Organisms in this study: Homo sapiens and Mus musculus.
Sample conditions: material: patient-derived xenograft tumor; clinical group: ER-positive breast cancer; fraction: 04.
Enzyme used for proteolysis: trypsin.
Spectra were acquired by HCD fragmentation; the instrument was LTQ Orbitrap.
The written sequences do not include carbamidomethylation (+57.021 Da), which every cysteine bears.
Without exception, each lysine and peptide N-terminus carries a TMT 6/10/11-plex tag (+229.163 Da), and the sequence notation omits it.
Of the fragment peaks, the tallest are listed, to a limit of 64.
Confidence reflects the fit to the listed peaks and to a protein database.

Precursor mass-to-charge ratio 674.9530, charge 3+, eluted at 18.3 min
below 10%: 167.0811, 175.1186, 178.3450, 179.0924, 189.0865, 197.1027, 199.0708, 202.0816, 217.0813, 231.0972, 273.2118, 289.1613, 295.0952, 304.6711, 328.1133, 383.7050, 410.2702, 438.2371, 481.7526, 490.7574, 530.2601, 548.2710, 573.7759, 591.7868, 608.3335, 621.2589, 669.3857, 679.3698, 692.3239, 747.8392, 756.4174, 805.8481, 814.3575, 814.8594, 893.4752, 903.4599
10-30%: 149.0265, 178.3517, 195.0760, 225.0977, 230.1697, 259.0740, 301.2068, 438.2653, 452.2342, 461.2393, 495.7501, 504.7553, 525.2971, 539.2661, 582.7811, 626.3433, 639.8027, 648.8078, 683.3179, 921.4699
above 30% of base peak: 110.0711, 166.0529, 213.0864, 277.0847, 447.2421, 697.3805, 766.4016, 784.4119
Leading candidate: AHSTASHSSSNSEDTEM(+15.99) (very high, 99%)
Monoisotopic mass: 2021.8435 Da; Precursor mass error: -3.1 ppm; Explained intensity: 76%; Bond coverage: 15 of 16; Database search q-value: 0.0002
Peaks accounted for:
- H immonium, 110.0711
- y1+, 166.0529
- internal ST, 189.0865
- internal HS-CO, 197.1027
- internal SE-H2O, 199.0708
- internal SN, 202.0816
- internal SE, 217.0813
- internal HS, 225.0977
- tag ion, 230.1697
- y2-CH4SO+, 231.0972
- a1+, 273.2118
- y2-H2O+, 277.0847
- y2+, 295.0952
- b1+, 301.2068
- b4-H2O++, 304.6711
- b6-H2O++, 383.7050
- a2+, 410.2702
- b2+, 438.2653
- b7-H2O++, 452.2342
- b7++, 461.2393
- b8-H2O++, 495.7501
- b8++, 504.7553
- b3+, 525.2971
- b9-H2O++, 539.2661
- b9++, 548.2710
- b10-H2O++, 582.7811
- b10++, 591.7868
- b4-H2O+, 608.3335
- b4+, 626.3433
- b11-H2O++, 639.8027
- b11++, 648.8078
- a5+, 669.3857
- b5-H2O+, 679.3698
- b12-H2O++, 683.3179
- b12++, 692.3239
- b5+, 697.3805
- b13-H2O++, 747.8392
- a6+, 756.4174
- b6-H2O+, 766.4016
- b6+, 784.4119
- b14-NH3++, 805.8481
- b14++, 814.3575
- b14++ 13C, 814.8594
- a7+, 893.4752
- b7-H2O+, 903.4599
- b7+, 921.4699